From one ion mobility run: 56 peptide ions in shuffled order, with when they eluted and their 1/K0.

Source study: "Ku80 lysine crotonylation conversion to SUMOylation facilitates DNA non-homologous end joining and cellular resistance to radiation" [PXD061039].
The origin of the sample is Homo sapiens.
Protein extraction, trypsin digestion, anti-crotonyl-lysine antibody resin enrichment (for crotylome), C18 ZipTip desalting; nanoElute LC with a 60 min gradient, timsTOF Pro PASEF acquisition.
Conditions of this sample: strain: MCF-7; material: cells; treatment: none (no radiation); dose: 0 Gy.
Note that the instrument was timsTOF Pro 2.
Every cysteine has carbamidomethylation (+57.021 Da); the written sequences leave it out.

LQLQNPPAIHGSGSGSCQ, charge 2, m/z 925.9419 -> 1/K0 1.111, RT 23.6 min
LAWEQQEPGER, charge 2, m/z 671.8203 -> 1/K0 0.940, RT 18.3 min
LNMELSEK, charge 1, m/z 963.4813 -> 1/K0 1.186, RT 16.9 min
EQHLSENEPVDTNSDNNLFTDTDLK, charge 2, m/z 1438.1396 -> 1/K0 1.331, RT 42.4 min
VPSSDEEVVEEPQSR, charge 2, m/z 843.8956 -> 1/K0 1.050, RT 15.2 min
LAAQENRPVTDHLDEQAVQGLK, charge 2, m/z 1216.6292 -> 1/K0 1.293, RT 25.9 min
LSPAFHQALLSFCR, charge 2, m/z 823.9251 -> 1/K0 1.117, RT 47.6 min
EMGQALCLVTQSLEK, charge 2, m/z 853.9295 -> 1/K0 1.110, RT 61.4 min
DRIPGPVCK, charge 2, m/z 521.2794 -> 1/K0 0.842, RT 7.5 min
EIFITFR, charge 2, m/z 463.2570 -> 1/K0 0.828, RT 46.6 min
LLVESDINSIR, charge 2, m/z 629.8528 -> 1/K0 0.945, RT 38.5 min
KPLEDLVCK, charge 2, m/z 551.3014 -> 1/K0 0.886, RT 14.3 min
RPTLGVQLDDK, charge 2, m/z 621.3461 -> 1/K0 0.951, RT 16.5 min
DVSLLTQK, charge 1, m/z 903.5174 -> 1/K0 1.234, RT 21.6 min
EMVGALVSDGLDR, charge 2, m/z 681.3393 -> 1/K0 0.989, RT 43.5 min
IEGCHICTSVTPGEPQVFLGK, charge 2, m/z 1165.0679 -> 1/K0 1.283, RT 43.1 min
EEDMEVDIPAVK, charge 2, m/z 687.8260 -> 1/K0 0.985, RT 40.5 min
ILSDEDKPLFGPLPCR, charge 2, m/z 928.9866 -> 1/K0 1.153, RT 45.7 min
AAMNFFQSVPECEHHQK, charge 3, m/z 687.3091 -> 1/K0 0.870, RT 26.2 min
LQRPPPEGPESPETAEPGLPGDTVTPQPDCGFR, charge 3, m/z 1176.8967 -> 1/K0 1.082, RT 42.9 min
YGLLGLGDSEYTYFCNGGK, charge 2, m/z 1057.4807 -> 1/K0 1.196, RT 68.7 min
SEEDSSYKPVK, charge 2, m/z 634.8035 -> 1/K0 0.915, RT 1.4 min
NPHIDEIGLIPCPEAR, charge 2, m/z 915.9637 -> 1/K0 1.158, RT 44.0 min
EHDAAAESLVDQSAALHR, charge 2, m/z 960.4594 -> 1/K0 1.213, RT 22.1 min
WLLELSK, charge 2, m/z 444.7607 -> 1/K0 0.792, RT 47.9 min
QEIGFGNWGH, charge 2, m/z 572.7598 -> 1/K0 0.902, RT 38.4 min
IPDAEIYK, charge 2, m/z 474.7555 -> 1/K0 0.870, RT 14.1 min
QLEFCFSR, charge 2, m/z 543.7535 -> 1/K0 0.874, RT 36.9 min
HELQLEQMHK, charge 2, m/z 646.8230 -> 1/K0 0.961, RT 7.2 min
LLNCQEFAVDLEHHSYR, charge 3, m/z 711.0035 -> 1/K0 0.979, RT 39.5 min
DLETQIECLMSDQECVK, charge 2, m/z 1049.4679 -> 1/K0 1.205, RT 76.7 min
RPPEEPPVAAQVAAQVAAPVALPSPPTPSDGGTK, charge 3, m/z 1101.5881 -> 1/K0 1.090, RT 62.2 min
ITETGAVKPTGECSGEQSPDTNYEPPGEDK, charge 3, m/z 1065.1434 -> 1/K0 1.036, RT 20.0 min
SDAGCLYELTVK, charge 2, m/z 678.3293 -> 1/K0 0.955, RT 38.0 min
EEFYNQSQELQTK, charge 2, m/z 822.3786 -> 1/K0 1.067, RT 20.4 min
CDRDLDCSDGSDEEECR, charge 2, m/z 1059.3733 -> 1/K0 1.135, RT 6.4 min
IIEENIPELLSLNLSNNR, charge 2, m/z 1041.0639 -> 1/K0 1.197, RT 77.7 min
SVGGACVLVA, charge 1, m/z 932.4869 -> 1/K0 1.166, RT 34.3 min
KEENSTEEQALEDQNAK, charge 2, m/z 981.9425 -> 1/K0 1.130, RT 6.8 min
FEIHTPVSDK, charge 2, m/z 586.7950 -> 1/K0 0.925, RT 20.2 min
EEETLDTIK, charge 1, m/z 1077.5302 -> 1/K0 1.180, RT 14.4 min
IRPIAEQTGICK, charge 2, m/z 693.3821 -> 1/K0 0.997, RT 11.9 min
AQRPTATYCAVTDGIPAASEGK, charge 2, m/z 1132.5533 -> 1/K0 1.217, RT 26.3 min
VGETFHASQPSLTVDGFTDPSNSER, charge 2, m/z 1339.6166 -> 1/K0 1.314, RT 44.2 min
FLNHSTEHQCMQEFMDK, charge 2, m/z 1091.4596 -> 1/K0 1.228, RT 22.5 min
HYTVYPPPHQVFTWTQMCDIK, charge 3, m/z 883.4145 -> 1/K0 0.990, RT 51.5 min
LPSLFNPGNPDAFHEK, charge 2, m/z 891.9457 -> 1/K0 1.110, RT 46.1 min
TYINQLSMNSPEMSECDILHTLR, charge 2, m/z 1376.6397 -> 1/K0 1.343, RT 64.6 min
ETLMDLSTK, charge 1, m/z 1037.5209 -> 1/K0 1.240, RT 28.0 min
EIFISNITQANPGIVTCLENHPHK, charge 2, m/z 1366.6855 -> 1/K0 1.358, RT 57.1 min
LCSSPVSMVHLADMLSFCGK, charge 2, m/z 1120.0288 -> 1/K0 1.269, RT 74.6 min
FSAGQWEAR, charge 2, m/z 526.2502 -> 1/K0 0.851, RT 19.1 min
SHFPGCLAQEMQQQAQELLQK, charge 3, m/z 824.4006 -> 1/K0 0.975, RT 68.8 min
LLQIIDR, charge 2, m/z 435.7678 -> 1/K0 0.804, RT 30.7 min
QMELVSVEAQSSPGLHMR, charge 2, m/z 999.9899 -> 1/K0 1.289, RT 39.5 min
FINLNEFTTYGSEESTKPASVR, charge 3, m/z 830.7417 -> 1/K0 1.062, RT 51.6 min